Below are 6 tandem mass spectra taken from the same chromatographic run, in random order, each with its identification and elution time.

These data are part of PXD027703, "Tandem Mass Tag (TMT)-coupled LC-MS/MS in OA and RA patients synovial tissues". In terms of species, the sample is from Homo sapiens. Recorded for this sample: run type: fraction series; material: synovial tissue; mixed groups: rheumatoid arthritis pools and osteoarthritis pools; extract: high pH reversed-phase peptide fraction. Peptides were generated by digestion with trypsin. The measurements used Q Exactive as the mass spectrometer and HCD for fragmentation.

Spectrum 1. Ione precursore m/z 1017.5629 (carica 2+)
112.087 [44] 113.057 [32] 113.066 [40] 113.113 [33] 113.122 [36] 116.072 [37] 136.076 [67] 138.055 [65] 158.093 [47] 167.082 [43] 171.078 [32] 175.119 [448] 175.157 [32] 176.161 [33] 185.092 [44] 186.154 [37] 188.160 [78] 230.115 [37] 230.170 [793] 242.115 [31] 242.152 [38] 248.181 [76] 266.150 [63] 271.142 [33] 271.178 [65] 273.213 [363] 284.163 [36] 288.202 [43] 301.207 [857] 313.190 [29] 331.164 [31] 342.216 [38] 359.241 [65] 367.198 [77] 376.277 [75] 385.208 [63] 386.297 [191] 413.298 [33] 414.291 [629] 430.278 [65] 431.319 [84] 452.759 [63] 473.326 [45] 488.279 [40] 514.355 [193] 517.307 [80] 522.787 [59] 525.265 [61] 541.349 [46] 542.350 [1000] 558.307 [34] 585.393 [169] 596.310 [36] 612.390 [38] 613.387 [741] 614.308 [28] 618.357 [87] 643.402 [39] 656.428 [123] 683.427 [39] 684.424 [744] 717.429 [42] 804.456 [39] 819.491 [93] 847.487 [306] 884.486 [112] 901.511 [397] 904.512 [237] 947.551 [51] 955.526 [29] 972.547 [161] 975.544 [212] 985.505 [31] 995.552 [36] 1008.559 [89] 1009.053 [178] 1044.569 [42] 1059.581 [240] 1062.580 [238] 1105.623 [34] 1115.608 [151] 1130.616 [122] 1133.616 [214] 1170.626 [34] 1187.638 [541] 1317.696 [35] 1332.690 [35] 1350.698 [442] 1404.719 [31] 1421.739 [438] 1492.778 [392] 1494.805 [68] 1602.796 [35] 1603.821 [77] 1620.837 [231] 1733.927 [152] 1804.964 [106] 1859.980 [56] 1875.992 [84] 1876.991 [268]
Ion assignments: 175.12 -> y1 +R; 288.20 -> y2 +L; 359.24 -> y3 +A; 430.28 -> y4 +A; 517.31 -> y5 +S; 618.36 -> y6 +T; 717.43 -> y7 +V; 804.46 -> y8 +S; 901.51 -> y9 +P; 972.55 -> y10 +A; 1059.58 -> y11 +S; 1130.62 -> y12 +A; 1187.64 -> y13 +G; 1350.70 -> y14 +Y; 1421.74 -> y15 +A; 1492.78 -> y16 +A; 1620.84 -> y17 +Q; 1733.93 -> y18 +L; 301.21 -> b1 +[+229.1629]-A; 414.29 -> b2 +L; 542.35 -> b3 +Q; 613.39 -> b4 +A; 684.42 -> b5 +A; 847.49 -> b6 +Y; 904.51 -> b7 +G; 975.54 -> b8 +A; 1062.58 -> b9 +S; 1133.62 -> b10 +A; 1317.70 -> b12 +PS; 158.09 -> y1-NH3; 271.18 -> y2-NH3; 342.22 -> y3-NH3; 884.49 -> y9-NH3; 955.53 -> y10-NH3; 1332.69 -> y14-H2O; 1404.72 -> y15-NH3; 1603.82 -> y17-NH3; 1044.57 -> b9-H2O; 1115.61 -> b10-H2O; 273.21 -> a1; 386.30 -> a2; 514.36 -> a3; 585.39 -> a4; 656.43 -> a5; 819.49 -> a6; 947.55 -> a8; 1105.62 -> a10; 1008.56 -> p-H2O++; 1009.05 -> p-NH3++; 167.08 -> int. PS-H2O; 185.09 -> int. PS; 230.12 -> int. ASA; 242.15 -> int. LQ; 266.15 -> int. PSV-H2O; 271.14 -> int. QAA; 284.16 -> int. PSV; 385.21 -> int. PSVT; 112.09 -> Imm-R-NH3; 136.08 -> Imm-Y; 230.17 -> cleaved tag
Possible identities: {"[+229.1629]-ALQAAYGASAPSVTSAALR": "firm"}
Elution time: 33.7 minutes

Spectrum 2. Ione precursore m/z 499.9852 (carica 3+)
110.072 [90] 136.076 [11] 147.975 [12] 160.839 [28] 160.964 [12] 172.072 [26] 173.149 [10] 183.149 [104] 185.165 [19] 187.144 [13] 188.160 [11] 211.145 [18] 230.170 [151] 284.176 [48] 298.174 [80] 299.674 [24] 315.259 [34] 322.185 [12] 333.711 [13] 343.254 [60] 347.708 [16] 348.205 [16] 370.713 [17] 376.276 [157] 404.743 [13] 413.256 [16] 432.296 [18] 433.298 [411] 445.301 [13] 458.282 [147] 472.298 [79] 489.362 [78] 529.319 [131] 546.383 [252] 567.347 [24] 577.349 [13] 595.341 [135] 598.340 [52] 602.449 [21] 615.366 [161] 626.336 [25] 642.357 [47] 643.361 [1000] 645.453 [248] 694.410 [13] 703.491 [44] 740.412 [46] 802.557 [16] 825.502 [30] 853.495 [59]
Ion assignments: 376.28 -> y1 +K[+229.1629]; 433.30 -> y2 +G; 546.38 -> y3 +L; 645.45 -> y4 +V; 343.25 -> b1 +[+229.1629]-L; 472.30 -> b2 +E; 529.32 -> b3 +G; 643.36 -> b4 +N; 740.41 -> b5 +P; 853.50 -> b6 +I; 626.34 -> b4-NH3; 315.26 -> a1; 615.37 -> a4; 825.50 -> a6; 172.07 -> int. GN; 183.15 -> int. PI-CO; 211.15 -> int. PI; 230.17 -> cleaved tag
Possible identities: {"[+229.1629]-LEGNPIVLGK[+229.1629]": "firm"}
Probably co-isolated: [+229.1629]-LDHVVTIIK[+229.1629] (3+), giving 458.28 -> b2; 489.36 -> y2; 595.34 -> b3; 602.45 -> y3; 694.41 -> b4; 703.49 -> y4; 802.56 -> y5
Elution time: 36.1 minutes

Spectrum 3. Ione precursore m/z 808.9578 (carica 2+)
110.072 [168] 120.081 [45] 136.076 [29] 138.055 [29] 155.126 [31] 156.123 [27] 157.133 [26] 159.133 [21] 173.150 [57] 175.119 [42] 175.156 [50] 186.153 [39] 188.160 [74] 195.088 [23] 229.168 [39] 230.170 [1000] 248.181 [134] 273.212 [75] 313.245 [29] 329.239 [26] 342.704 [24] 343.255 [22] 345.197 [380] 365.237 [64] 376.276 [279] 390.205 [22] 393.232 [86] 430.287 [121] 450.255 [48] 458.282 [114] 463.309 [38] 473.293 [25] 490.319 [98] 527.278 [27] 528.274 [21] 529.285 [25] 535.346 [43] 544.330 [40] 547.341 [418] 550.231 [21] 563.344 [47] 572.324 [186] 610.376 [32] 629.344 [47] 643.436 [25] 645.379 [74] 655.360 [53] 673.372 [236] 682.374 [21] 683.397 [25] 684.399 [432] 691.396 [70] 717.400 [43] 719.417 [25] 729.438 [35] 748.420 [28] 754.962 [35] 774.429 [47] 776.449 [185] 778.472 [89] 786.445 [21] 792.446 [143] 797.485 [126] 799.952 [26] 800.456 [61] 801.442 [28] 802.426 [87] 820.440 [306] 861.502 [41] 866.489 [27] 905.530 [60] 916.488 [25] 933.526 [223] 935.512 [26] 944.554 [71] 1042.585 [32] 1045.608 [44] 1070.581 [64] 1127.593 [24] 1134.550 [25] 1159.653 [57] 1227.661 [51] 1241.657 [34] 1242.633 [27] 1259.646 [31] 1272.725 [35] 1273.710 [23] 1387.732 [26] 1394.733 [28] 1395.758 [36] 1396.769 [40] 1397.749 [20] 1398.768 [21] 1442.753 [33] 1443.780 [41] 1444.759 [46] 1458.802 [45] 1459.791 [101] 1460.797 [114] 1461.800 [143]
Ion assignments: 376.28 -> y1 +K[+229.1629]; 490.32 -> y2 +N; 547.34 -> y3 +G; 684.40 -> y4 +H; 797.49 -> y5 +I; 944.55 -> y6 +F; 1045.61 -> y7 +T; 1159.65 -> y8 +N; 1272.73 -> y9 +I; 345.20 -> b1 +[+229.1629]-D; 458.28 -> b2 +I; 572.32 -> b3 +N; 673.37 -> b4 +T; 820.44 -> b5 +F; 933.53 -> b6 +I; 1070.58 -> b7 +H; 1241.66 -> b9 +GN; 473.29 -> y2-NH3; 655.36 -> b4-H2O; 802.43 -> b5-H2O; 527.28 -> b7-NH3++; 430.29 -> a2; 544.33 -> a3; 645.38 -> a4; 792.45 -> a5; 905.53 -> a6; 1042.59 -> a7; 799.95 -> p-H2O++; 800.46 -> p-NH3++; 195.09 -> int. HG; 110.07 -> Imm-H; 120.08 -> Imm-F; 230.17 -> cleaved tag
Possible identities: {"[+229.1629]-DINTFIHGNK[+229.1629]": "good"}
Elution time: 32.3 minutes

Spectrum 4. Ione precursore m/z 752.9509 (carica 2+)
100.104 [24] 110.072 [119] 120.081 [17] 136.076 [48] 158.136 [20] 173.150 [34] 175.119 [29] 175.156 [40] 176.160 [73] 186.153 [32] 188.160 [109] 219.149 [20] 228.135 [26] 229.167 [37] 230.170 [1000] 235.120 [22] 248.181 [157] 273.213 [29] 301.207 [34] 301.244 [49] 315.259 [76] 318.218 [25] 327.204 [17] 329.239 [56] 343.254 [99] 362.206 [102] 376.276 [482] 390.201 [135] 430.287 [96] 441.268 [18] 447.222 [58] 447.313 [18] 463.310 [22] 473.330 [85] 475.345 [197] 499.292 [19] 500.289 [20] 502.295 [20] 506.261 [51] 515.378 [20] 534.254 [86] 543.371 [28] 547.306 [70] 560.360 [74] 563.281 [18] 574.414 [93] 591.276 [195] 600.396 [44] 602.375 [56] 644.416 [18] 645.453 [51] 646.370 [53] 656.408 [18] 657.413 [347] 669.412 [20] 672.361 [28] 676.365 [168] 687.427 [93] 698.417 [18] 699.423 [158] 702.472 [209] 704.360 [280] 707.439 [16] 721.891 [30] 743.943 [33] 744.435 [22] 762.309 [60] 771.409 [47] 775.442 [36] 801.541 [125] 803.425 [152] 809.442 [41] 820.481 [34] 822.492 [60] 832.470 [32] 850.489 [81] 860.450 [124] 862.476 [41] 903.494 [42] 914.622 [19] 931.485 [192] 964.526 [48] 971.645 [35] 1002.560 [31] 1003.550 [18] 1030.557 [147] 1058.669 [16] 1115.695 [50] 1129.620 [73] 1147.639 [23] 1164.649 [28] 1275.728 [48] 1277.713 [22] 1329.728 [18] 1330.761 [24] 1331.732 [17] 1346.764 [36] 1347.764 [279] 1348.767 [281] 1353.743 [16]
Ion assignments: 376.28 -> y1 +K[+229.1629]; 475.35 -> y2 +V; 574.41 -> y3 +V; 645.45 -> y4 +A; 702.47 -> y5 +G; 801.54 -> y6 +V; 914.62 -> y7 +I; 971.65 -> y8 +G; 1058.67 -> y9 +S; 1115.70 -> y10 +G; 390.20 -> b1 +[+229.1629]-C[+57.0215]; 447.22 -> b2 +G; 534.25 -> b3 +S; 591.28 -> b4 +G; 704.36 -> b5 +I; 803.43 -> b6 +V; 860.45 -> b7 +G; 931.49 -> b8 +A; 1030.56 -> b9 +V; 1129.62 -> b10 +V; 362.21 -> a1; 506.26 -> a3; 563.28 -> a4; 676.37 -> a5; 903.49 -> a8; 1002.56 -> a9; 743.94 -> p-H2O++; 744.44 -> p-NH3++; 228.14 -> int. VGA; 327.20 -> int. GIVG; 230.17 -> cleaved tag
Possible identities: {"[+229.1629]-C[+57.0215]GSGIVGAVVK[+229.1629]": "firm"}
Elution time: 31.5 minutes

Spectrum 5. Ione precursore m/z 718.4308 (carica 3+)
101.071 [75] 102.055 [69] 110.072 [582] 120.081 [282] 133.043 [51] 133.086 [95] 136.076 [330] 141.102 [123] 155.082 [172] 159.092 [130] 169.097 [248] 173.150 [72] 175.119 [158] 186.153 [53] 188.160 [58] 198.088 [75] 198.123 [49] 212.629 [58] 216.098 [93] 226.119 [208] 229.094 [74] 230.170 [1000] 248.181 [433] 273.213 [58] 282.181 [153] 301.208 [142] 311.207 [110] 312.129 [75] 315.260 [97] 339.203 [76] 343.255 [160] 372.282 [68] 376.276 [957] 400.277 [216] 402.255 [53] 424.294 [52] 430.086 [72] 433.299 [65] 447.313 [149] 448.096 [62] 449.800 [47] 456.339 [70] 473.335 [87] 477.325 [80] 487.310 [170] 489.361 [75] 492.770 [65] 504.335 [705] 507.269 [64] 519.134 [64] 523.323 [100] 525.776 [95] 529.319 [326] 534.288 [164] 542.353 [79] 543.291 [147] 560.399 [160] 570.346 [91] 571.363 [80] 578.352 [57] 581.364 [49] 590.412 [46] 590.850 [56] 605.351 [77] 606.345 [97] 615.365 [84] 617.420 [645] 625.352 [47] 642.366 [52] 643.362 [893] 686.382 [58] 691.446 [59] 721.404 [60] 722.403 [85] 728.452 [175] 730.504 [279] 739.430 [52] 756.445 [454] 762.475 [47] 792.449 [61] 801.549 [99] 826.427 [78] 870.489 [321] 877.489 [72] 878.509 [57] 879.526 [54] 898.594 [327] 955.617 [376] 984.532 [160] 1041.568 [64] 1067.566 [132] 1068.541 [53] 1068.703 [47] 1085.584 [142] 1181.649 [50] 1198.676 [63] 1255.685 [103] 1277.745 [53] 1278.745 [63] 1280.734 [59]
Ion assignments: 376.28 -> y1 +K[+229.1629]; 504.34 -> y2 +Q; 617.42 -> y3 +L; 730.50 -> y4 +L; 898.59 -> y6 +PA; 449.80 -> y6++; 955.62 -> y7 +G; 1068.70 -> y8 +L; 301.21 -> b1 +[+229.1629]-A; 400.28 -> b2 +V; 529.32 -> b3 +E; 643.36 -> b4 +N; 756.45 -> b5 +I; 870.49 -> b6 +N; 984.53 -> b7 +N; 1085.58 -> b8 +T; 1198.68 -> b9 +L; 1255.69 -> b10 +G; 487.31 -> y2-NH3; 625.35 -> b4-H2O; 1067.57 -> b8-H2O; 1181.65 -> b9-NH3; 273.21 -> a1; 372.28 -> a2; 615.37 -> a4; 728.45 -> a5; 141.10 -> int. PA-CO; 155.08 -> int. GP; 169.10 -> int. PA; 198.09 -> int. NT-H2O; 216.10 -> int. NT; 226.12 -> int. GPA; 229.09 -> int. NN; 282.18 -> int. PAL; 339.20 -> int. LGPA; 523.32 -> int. PALLQ; 101.07 -> Imm-Q; 102.06 -> Imm-E; 230.17 -> cleaved tag
Possible identities: {"[+229.1629]-AVENINNTLGPALLQK[+229.1629]": "firm"}
Elution time: 41.5 minutes

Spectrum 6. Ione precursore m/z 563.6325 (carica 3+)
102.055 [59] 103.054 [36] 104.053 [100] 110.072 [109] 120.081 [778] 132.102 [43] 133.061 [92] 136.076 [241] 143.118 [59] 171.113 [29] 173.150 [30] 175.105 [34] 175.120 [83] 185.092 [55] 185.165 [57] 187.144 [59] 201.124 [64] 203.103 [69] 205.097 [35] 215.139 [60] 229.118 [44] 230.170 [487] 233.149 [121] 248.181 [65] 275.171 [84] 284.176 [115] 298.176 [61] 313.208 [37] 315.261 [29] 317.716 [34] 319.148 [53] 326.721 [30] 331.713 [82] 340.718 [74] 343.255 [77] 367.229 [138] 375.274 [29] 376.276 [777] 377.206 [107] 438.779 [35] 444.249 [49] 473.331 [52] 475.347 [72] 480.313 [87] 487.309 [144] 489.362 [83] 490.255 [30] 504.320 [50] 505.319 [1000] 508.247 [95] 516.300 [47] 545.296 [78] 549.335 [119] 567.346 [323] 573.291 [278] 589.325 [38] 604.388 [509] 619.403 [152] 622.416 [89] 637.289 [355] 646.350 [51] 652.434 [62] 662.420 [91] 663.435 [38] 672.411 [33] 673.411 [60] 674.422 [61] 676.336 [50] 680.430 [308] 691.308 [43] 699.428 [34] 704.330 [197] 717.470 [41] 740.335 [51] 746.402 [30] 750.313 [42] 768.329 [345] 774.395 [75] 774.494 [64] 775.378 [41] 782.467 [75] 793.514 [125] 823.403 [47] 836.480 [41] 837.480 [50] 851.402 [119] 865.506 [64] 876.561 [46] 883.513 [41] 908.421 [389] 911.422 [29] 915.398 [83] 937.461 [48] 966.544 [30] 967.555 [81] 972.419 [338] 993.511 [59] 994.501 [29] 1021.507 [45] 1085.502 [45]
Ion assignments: 376.28 -> y1 +K[+229.1629]; 505.32 -> y2 +E; 604.39 -> y3 +V; 717.47 -> y4 +L; 774.49 -> y5 +G; 377.21 -> b1 +[+229.1629]-M[+15.9949]; 508.25 -> b2 +M; 637.29 -> b3 +E; 768.33 -> b4 +M; 915.40 -> b5 +F; 972.42 -> b6 +G; 1085.50 -> b7 +L; 487.31 -> y2-H2O; 444.25 -> b2-CH4SO; 573.29 -> b3-CH4SO; 704.33 -> b4-CH4SO; 750.31 -> b4-H2O; 851.40 -> b5-CH4SO; 908.42 -> b6-CH4SO; 1021.51 -> b7-CH4SO; 740.34 -> a4; 143.12 -> int. GL-CO; 171.11 -> int. GL; 201.12 -> int. VE-CO; 205.10 -> int. FG; 229.12 -> int. VE; 102.06 -> Imm-E; 104.05 -> Imm-M; 120.08 -> Imm-F; 230.17 -> cleaved tag
Possible identities: {"[+229.1629]-M[+15.9949]MEMFGLVEK[+229.1629]": "good"}
Elution time: 44.8 minutes